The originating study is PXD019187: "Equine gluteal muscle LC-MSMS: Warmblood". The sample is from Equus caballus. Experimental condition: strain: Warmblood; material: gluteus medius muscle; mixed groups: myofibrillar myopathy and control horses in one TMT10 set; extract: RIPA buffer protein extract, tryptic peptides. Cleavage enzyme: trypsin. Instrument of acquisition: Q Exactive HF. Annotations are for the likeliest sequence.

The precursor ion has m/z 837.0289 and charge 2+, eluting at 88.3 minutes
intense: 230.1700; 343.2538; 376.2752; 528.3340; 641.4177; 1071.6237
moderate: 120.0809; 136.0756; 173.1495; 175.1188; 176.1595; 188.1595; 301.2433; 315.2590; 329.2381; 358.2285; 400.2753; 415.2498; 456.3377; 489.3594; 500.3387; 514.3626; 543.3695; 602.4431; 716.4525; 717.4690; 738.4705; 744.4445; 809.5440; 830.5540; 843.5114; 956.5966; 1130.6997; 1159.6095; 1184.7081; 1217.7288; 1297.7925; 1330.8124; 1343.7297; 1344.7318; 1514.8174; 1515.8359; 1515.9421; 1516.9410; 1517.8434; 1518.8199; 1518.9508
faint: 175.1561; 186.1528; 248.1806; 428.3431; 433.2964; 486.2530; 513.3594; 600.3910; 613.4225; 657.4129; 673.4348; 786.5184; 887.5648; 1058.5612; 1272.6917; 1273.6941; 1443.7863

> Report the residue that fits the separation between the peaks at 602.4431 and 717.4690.
The distance between the peaks is 115.0259, which fits the residue mass of aspartate (D), 115.0269.

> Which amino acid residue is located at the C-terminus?
Lysine, i.e. K.

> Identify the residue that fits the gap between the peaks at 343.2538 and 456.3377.
The two peaks differ by 113.0839; this matches leucine or isoleucine (L/I), residue mass 113.0841.

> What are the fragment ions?
* 230.1700 = intact tag
* 376.2752 = y1
* 343.2538 = b1
* 1071.6237 = b9
* 528.3340 = y8-H2O 2+
* 602.4431 = y3
* 456.3377 = b2
* 315.2590 = a1
* 489.3594 = y2
* 744.4445 = b6
* 543.3695 = b3
* 1217.7288 = y10
* 843.5114 = b7
* 717.4690 = y4
* 1184.7081 = b10
* 830.5540 = y5
* 716.4525 = a6
* 1330.8124 = y11
* 1130.6997 = y9
* 1297.7925 = b11
* 956.5966 = b8
* 657.4129 = b5
* 600.3910 = b4
* 428.3431 = a2

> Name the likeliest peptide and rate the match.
{"(tmt)-LLSGGSVLDIIK(tmt)": "very high, 99%"}